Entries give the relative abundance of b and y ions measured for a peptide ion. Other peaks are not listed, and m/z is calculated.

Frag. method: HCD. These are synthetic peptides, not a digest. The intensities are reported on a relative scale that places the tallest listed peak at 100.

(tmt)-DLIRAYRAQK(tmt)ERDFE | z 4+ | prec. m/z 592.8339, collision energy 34
148.0604	27	y_1
295.1288	6	y_2
345.1971	100	b_1
364.2368	21	b_4++
458.2812	27	b_2
559.3376	9	b_7++
566.2569	8	y_4
571.3653	20	b_3
590.8116	5	y_7++
601.6929	25	b_11+++
626.3302	18	y_8++
675.3795	52	y_14+++
821.4310	11	y_11++

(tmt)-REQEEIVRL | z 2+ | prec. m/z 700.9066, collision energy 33
288.2030	7	y_2
386.2713	25	b_1
386.7112	2	b_4++
387.2714	11	y_3
451.2325	11	b_5++
500.3555	32	y_4
507.7745	11	b_6++
508.2746	5	y_8++
515.3139	10	b_2
557.3087	17	b_7++
629.3981	26	y_5
635.3593	100	b_8++
643.3725	4	b_3
758.4407	3	y_6
772.4151	18	b_4
886.4993	8	y_7
901.4577	19	b_5
1014.5417	5	b_6
1015.5419	15	y_8
1113.6101	8	b_7

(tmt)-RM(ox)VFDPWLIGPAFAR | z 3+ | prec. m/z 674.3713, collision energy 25
175.1190	1	y_1
281.1608	1	y_5++
447.7389	100	b_5++
496.2653	1	b_6++
561.3143	5	y_5
564.3217	2	y_10++
589.3049	6	b_7++
618.3358	14	y_6
645.8469	14	b_8++
702.3890	10	b_9++
730.8997	5	b_10++
731.4199	13	y_7
844.5040	4	y_8
894.4705	3	b_5
923.9974	1	b_14++
1127.6360	52	y_10

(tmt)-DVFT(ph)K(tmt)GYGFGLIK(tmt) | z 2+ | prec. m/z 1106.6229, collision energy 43
345.1971	100	b_1
376.2757	70	y_1
444.2656	28	b_2
489.3598	22	y_2
591.3340	17	b_3
602.4438	7	y_3
659.4653	21	y_4
720.9526	5	y_9++
806.5338	7	y_5
863.5552	15	y_6
1026.6185	7	y_7
1083.6400	17	y_8

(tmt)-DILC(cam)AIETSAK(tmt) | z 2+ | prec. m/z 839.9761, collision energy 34
345.1971	100	b_1
376.2757	78	y_1
447.3128	47	y_2
458.2812	61	b_2
534.3448	46	y_3
571.3653	48	b_3
635.3926	43	y_4
731.3959	60	b_4
764.4351	62	y_5
802.4330	56	b_5
915.5171	32	b_6
948.5563	30	y_7
1108.5870	58	y_8
1221.6710	26	y_9

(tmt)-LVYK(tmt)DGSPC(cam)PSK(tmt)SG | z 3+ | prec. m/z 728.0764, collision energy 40
343.2543	87	b_1
352.7107	3	y_5++
432.7260	3	y_6++
442.3227	57	b_2
481.8256	6	b_4++
520.3292	20	y_3
539.3391	78	b_5++
567.8498	21	b_6++
605.3860	20	b_3
607.3613	18	y_4
611.3658	29	b_7++
704.4140	100	y_5
739.9075	11	b_9++
789.4215	5	y_11++
864.4446	11	y_6
870.9532	10	y_12++
961.4974	38	y_7
1048.5294	8	y_8
1077.6709	9	b_5
1105.5509	21	y_9
1134.6923	5	b_6
1220.5779	9	y_10
1221.7244	6	b_7

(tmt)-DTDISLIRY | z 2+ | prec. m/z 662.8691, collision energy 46
182.0812	1	y_1
338.1823	7	y_2
345.1971	17	b_1
446.2448	6	b_2
451.2664	3	y_3
561.2718	100	b_3
564.3504	2	y_4
651.3824	4	y_5
674.3558	29	b_4
761.3879	49	b_5
764.4665	20	y_6
874.4719	7	b_6
879.4935	2	y_7
980.5411	7	y_8
987.5560	3	b_7

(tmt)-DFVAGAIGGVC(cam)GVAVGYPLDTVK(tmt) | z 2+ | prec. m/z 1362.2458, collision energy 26
345.1971	27	b_1
376.2757	73	y_1
475.3441	17	y_2
492.2656	20	b_2
576.3918	100	y_3
591.3340	40	b_3
662.3711	50	b_4
691.4188	13	y_4
719.3926	17	b_5
790.4297	57	b_6
901.5556	97	y_6
903.5137	100	b_7
960.5352	23	b_8
1017.5566	13	b_9
1064.6189	13	y_7
1116.6251	43	b_10
1121.6404	87	y_8
1220.7089	23	y_9
1291.7460	30	y_10
1432.7456	10	b_13
1602.8511	23	b_15
1607.8665	13	y_13
1822.9359	17	b_17

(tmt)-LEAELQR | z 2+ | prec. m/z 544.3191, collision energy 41
175.1190	100	y_1
303.1775	3	y_2
343.2543	19	b_1
416.2616	19	y_3
472.2969	33	b_2
543.3340	33	b_3
545.3042	4	y_4
616.3413	17	y_5
672.3766	70	b_4
745.3839	13	y_6
785.4606	15	b_5

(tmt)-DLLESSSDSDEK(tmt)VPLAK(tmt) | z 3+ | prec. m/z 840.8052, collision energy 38
345.1971	100	b_1
376.2757	39	y_1
447.3128	34	y_2
458.2812	54	b_2
557.3916	5	y_6++
560.3969	10	y_3
571.3653	35	b_3
621.9129	8	y_7++
657.4497	88	y_4
700.4079	32	b_4
722.9424	4	y_9++
756.5181	8	y_5
787.4399	12	b_5
874.4719	7	b_6
882.9488	10	b_12++
911.0039	2	y_13++
932.4830	4	b_13++
961.5040	3	b_7
1076.5309	16	b_8
1113.7760	2	y_6
1163.5630	3	b_9
1278.5898	17	b_10
1407.6324	8	b_11

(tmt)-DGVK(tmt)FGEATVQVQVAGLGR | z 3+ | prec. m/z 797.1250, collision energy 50
175.1190	67	y_1
232.1404	18	y_2
345.1971	81	b_1
402.2186	72	b_2
429.7761	26	b_4++
473.2831	100	y_5
501.2870	53	b_3
503.3103	14	b_5++
531.8210	18	b_6++
572.3515	18	y_6
596.3423	86	b_7++
631.8609	44	b_8++
682.3847	38	b_9++
700.4100	24	y_7
731.9189	10	b_10++
795.9482	8	b_11++
799.4785	15	y_8
845.4824	4	b_12++
858.5449	9	b_4
909.5117	3	b_13++
927.5370	10	y_9
1026.6055	8	y_10
1127.6531	4	y_11
1191.6774	10	b_7
1198.6902	6	y_12
1262.7145	4	b_8
1327.7328	2	y_13
1363.7622	2	b_9
1384.7543	3	y_14
1531.8228	2	y_15